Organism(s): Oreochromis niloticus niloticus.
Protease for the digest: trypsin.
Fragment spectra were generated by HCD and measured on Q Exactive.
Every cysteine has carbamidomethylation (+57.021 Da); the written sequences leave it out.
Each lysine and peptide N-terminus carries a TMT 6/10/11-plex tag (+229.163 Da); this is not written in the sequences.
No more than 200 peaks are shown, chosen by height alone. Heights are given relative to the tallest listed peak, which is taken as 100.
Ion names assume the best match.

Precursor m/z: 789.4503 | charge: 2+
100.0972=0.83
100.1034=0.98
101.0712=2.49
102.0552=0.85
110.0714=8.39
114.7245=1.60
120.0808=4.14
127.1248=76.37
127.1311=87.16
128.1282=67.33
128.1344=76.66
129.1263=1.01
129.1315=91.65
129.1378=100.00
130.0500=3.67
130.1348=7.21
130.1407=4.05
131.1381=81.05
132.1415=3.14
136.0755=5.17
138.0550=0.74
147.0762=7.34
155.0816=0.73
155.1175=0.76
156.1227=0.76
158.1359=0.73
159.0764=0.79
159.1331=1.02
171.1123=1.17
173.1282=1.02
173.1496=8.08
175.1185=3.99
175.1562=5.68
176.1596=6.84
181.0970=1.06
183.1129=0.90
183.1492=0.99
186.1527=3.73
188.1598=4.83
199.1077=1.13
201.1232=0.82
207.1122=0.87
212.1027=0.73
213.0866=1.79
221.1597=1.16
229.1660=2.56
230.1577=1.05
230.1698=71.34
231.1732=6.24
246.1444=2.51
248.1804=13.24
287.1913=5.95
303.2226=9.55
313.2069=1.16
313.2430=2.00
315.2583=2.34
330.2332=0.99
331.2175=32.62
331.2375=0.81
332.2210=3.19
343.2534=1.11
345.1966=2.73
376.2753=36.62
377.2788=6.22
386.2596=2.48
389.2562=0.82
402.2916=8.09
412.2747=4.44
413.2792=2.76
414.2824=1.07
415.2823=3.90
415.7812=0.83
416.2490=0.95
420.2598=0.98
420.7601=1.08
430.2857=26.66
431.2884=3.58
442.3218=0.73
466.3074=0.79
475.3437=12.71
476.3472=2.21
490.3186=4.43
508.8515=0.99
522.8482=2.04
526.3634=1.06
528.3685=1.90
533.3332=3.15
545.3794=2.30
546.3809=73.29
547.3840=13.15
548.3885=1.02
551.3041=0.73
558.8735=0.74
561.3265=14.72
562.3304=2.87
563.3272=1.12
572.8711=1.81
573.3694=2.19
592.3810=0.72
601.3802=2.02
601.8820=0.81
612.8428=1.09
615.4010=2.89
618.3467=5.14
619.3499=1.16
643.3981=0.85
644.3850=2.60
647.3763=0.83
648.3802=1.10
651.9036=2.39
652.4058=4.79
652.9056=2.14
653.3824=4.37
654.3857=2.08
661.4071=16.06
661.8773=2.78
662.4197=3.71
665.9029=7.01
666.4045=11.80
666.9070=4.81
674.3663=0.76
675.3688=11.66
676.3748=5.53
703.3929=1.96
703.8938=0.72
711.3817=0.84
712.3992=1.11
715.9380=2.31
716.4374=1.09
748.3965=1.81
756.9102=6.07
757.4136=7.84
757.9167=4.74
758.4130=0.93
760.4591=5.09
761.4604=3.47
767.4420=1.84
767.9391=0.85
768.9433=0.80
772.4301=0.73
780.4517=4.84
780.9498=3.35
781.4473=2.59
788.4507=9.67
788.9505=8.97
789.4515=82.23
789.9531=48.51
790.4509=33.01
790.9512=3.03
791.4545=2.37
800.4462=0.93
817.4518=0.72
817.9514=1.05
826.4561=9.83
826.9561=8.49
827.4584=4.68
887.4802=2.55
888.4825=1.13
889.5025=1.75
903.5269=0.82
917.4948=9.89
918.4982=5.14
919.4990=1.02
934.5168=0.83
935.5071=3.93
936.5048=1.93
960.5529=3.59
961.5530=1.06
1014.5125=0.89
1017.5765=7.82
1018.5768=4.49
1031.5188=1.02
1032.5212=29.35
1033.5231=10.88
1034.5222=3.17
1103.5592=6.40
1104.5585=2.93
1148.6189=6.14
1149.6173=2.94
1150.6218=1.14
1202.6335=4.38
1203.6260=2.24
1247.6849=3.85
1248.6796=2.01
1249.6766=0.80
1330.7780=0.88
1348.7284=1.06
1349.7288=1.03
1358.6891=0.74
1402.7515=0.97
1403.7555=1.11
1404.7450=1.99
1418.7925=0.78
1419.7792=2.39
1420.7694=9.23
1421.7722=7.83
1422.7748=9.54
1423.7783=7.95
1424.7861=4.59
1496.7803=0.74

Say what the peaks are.
376.2753 = y1 +K | 475.3437 = y2 +V | 546.3809 = y3 +A | 661.4071 = y4 +N[Deamidated] | 903.5269 = y6 +LE | 960.5529 = y7 +G | 1017.5765 = y8 +G | 1148.6189 = y9 +M | 1247.6849 = y10 +V | 331.2175 = b1 +T | 430.2857 = b2 +V | 561.3265 = b3 +M | 618.3467 = b4 +G | 675.3688 = b5 +G | 917.4948 = b7 +LE | 1032.5212 = b8 +N[Deamidated] | 1103.5592 = b9 +A | 1202.6335 = b10 +V | 528.3685 = y3-H2O | 643.3981 = y4-H2O | 644.3850 = y4-NH3 | 412.2747 = b2-H2O | 1014.5125 = b8-H2O | 303.2226 = a1 | 402.2916 = a2 | 533.3332 = a3 | 647.3763 = a5 | 889.5025 = a7 | 780.4517 = p-H2O(2+) | 789.4515 = p(2+) | 171.1123 = GL internal | 102.0552 = E immonium | 230.1698 = tag ion | 127.1248 = tag reporter | 127.1311 = tag reporter | 128.1282 = tag reporter | 128.1344 = tag reporter | 129.1263 = tag reporter | 129.1315 = tag reporter | 129.1378 = tag reporter | 130.1348 = tag reporter | 130.1407 = tag reporter | 131.1381 = tag reporter | 132.1415 = tag reporter isotope | 231.1732 = tag ion isotope | 332.2210 = b1 isotope | 377.2788 = y1 isotope | 431.2884 = b2 isotope | 476.3472 = y2 isotope | 547.3840 = y3 isotope | 548.3885 = y3 2nd isotope | 562.3304 = b3 isotope | 619.3499 = b4 isotope | 676.3748 = b5 isotope | 780.9498 = p-H2O(2+) isotope | 781.4473 = p-H2O(2+) 2nd isotope | 789.9531 = p(2+) isotope | 790.4509 = p(2+) 2nd isotope | 790.9512 = p(2+) 3rd isotope | 918.4982 = b7 isotope | 919.4990 = b7 2nd isotope | 961.5530 = y7 isotope | 1018.5768 = y8 isotope | 1033.5231 = b8 isotope | 1034.5222 = b8 2nd isotope | 1104.5585 = b9 isotope | 1149.6173 = y9 isotope | 1150.6218 = y9 2nd isotope | 1248.6796 = y10 isotope | 1249.6766 = y10 2nd isotope

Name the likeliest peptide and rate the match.
TVMGGLEN[Deamidated]AVK (0.99)

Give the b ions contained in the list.
b1, b2, b3, b4, b5, b7, b8, b9 and b10.

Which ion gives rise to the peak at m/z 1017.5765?
The peak at m/z 1017.5765 comes from y8, that is, the last 8 residues (GGLENAVK), charge 1+.